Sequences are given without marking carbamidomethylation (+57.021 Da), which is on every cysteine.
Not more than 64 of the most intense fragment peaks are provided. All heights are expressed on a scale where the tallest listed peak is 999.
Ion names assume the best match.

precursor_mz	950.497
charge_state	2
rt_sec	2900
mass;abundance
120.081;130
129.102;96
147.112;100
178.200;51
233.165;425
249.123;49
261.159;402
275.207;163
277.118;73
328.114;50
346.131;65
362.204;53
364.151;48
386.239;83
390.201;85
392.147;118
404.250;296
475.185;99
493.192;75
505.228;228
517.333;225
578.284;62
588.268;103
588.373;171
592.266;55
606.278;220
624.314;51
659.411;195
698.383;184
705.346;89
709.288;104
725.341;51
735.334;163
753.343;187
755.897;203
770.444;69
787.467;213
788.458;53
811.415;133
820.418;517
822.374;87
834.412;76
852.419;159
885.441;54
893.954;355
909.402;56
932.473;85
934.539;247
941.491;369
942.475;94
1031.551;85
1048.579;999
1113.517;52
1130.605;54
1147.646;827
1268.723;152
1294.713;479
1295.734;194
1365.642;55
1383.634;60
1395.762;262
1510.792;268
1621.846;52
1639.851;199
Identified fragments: 147.112 [y1]; 275.207 [y2]; 404.250 [y3]; 517.333 [y4]; 588.373 [y5]; 659.411 [y6]; 787.467 [y7]; 934.539 [y8]; 1048.579 [y9]; 1147.646 [y10]; 1294.713 [y11]; 1395.762 [y12]; 698.383 [y12++]; 1510.792 [y13]; 755.897 [y13++]; 820.418 [y14++]; 893.954 [y15++]; 261.159 [b2]; 390.201 [b3]; 505.228 [b4]; 606.278 [b5]; 753.343 [b6]; 852.419 [b7]; 1113.517 [b9]; 129.102 [y1-H2O]; 386.239 [y3-H2O]; 770.444 [y7-NH3]; 1031.551 [y9-NH3]; 1130.605 [y10-NH3]; 811.415 [y14-H2O++]; 885.441 [y15-NH3++]; 588.268 [b5-H2O]; 735.334 [b6-H2O]; 834.412 [b7-H2O]; 1365.642 [b12-H2O]; 233.165 [a2]; 362.204 [a3]; 578.284 [a5]; 941.491 [parent-H2O++]; 249.123 [internal TF]; 277.118 [internal FE]; 364.151 [internal DTF]; 392.147 [internal FED]; 493.192 [internal FEDT]; 120.081 [imm. F]
Shortlist:
1. LFEDTFVNFQAAIEKK (confidence 99%)
Calculated monoisotopic mass: 1898.9778 Da | Explained intensity: 85% | Order taken from the database: none

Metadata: Recorded for this sample: run type: standard. Fragmentation by HCD. These are synthetic peptides, not a digest.